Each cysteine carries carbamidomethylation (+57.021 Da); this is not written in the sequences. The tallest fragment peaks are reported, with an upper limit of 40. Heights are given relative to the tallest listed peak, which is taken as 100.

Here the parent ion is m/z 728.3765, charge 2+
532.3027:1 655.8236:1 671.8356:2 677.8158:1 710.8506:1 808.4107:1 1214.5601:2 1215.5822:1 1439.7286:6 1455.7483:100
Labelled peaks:
mz,ion
532.3027,y4
808.4107,y6
1214.5601,y9
671.8356,y10(2+)
1455.7483,parent
Proposed peptide: IKENYEFNGK[+86.0368]K
Estimated confidence: doubtful
Observed mass: 1454.738 Da

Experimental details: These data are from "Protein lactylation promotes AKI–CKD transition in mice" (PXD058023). The origin of the sample is Mus musculus. Sample details: material: kidney. Proteolysis: trypsin. Acquired on timsTOF Pro. Where isotope peaks gave a fragment's charge, it was converted to its singly charged m/z.